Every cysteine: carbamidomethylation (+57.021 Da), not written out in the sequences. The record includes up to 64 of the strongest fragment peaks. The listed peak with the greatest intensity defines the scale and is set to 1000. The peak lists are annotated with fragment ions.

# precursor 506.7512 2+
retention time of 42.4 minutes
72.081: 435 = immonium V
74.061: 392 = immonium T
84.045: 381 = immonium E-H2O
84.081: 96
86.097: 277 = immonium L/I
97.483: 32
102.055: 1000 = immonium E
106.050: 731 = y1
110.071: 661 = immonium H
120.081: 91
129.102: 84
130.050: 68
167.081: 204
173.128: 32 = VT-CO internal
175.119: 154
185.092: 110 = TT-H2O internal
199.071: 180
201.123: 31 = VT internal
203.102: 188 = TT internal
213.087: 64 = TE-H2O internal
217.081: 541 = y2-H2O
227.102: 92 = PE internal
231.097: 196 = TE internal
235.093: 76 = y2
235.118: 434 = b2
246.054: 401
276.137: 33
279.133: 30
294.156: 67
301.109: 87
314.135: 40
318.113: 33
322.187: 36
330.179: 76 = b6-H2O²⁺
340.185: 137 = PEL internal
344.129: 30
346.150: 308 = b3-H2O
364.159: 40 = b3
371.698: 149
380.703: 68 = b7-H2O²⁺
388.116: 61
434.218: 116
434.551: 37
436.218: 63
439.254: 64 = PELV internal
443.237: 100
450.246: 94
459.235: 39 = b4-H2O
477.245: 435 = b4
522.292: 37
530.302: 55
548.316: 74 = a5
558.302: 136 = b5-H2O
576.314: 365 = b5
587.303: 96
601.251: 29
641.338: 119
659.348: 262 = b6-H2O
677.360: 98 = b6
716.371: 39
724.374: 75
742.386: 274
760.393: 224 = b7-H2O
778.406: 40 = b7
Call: HPELVTTES, probability 99%
Chemical formula: C43H69N11O17
Theoretical neutral mass: 1011.4873 Da
Precursor mass error: +0.5 ppm
Share of listed intensity explained: 73%
Cleavages seen: 7 of 8
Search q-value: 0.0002
From protein: SEC14 domain and spectrin repeat-containing protein 1 (Sestd1, Q80UK0)
Observed mass: 1011.488 Da

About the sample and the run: Sample: Mus musculus. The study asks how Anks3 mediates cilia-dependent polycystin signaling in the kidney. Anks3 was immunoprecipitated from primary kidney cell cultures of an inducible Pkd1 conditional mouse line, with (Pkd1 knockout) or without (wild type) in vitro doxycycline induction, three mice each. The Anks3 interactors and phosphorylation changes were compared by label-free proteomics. The sample: strain: Pkd1 flox/flox; Pax8rtTA; TetOCre; material: primary kidney cell culture; extract: anti-Anks3 immunoprecipitate, 75 kDa gel band. The protein sample was treated with trypsin for digestion. Analysis was carried out on Q Exactive Plus.